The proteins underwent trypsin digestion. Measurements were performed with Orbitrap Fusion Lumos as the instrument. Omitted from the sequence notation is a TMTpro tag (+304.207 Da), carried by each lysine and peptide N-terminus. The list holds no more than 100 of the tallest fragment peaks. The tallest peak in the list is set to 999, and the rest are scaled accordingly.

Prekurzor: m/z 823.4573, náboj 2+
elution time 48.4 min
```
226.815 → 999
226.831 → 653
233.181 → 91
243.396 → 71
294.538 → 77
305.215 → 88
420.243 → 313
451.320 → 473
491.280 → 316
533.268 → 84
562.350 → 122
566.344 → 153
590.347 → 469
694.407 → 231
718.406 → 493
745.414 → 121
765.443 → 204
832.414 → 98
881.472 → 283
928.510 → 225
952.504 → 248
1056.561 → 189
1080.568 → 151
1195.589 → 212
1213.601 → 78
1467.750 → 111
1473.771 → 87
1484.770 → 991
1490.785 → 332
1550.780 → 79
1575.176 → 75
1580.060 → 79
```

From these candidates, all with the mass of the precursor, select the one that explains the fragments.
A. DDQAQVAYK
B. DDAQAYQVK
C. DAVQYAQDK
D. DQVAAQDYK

C, namely DAVQYAQDK. The b and y ions that match come to 3 for A, 3 for B, 14 for C and 5 for D.

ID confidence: 99%
Interpreted peaks: y1 (451.320) | y2 (566.344) | y3 (694.407) | y4 (765.443) | y5 (928.510) | y6 (1056.561) | b1 (420.243) | b2 (491.280) | b3 (590.347) | b4 (718.406) | b5 (881.472) | b6 (952.504) | b7 (1080.568) | b8 (1195.589) | a3 (562.350) | intact tag (305.215)